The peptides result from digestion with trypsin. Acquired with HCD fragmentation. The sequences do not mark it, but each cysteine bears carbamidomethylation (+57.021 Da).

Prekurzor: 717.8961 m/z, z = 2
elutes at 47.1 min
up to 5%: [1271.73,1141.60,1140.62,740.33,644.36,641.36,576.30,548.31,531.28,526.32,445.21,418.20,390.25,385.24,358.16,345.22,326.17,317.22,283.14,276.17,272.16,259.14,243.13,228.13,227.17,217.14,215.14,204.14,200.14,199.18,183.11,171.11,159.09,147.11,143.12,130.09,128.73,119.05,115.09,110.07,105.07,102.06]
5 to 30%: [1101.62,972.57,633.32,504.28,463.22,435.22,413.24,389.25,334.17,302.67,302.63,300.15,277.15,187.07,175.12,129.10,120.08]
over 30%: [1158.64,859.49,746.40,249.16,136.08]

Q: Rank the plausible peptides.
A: YIGELILEDLTR
Posterior probability: 99%

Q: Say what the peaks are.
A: 175.12: y1 | 276.17: y2 | 389.25: y3 | 504.28: y4 | 633.32: y5 | 746.40: y6 | 859.49: y7 | 972.57: y8 | 1101.62: y9 | 1158.64: y10 | 277.15: b2 | 334.17: b3 | 463.22: b4 | 1140.62: y10-H2O | 445.21: b4-H2O | 1141.60: b10-H2O | 249.16: a2 | 435.22: a4 | 143.12: internal-IG-CO | 171.11: internal-IG | 187.07: internal-GE | 199.18: internal-LI-CO | 215.14: internal-LT | 227.17: internal-LI | 243.13: internal-EL | 300.15: internal-IGE | 358.16: internal-LED | 413.24: internal-IGEL | 102.06: E immonium | 136.08: Y immonium

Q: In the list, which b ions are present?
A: b2, b3 and b4.

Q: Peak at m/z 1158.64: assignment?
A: The signal at m/z 1158.64 corresponds to y10, namely the last 10 residues (GELILEDLTR), charge 1+.